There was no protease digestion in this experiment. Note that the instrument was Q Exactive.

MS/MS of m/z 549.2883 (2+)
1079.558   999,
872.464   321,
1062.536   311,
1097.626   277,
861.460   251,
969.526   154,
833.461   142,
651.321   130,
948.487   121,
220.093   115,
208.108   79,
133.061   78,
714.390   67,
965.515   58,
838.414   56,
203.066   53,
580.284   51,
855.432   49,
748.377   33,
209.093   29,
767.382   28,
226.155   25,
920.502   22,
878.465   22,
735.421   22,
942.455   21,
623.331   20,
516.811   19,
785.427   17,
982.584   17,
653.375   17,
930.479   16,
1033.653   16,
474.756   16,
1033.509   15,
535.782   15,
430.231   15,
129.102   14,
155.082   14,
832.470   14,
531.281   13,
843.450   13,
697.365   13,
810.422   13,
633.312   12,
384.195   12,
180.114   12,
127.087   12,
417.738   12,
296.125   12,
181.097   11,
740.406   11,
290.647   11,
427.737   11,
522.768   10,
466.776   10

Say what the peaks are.
m/z 133.061: y1
m/z 203.066: y2-NH3
m/z 208.108: b2-H2O
m/z 209.093: b2-NH3
m/z 220.093: y2
m/z 290.647: b6-NH3 2+
m/z 296.125: b3-NH3
m/z 384.195: b4
m/z 430.231: y4
m/z 474.756: b10-NH3 2+
m/z 580.284: b6-NH3
m/z 651.321: b7-NH3
m/z 697.365: y7-NH3
m/z 714.390: y7
m/z 748.377: b8-NH3
m/z 785.427: y8
m/z 855.432: y9-NH3
m/z 861.460: b9-NH3
m/z 872.464: y9
m/z 948.487: b10-NH3
m/z 965.515: b10
m/z 969.526: y10

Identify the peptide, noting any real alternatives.
QPSAGRAPISN (prob. 99%)

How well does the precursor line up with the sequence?
Expected m/z 549.2885; deviation -0.4 ppm.

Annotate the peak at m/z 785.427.
The identity of the m/z 785.427 peak is y8: the last 8 residues (AGRAPISN), charge 1+.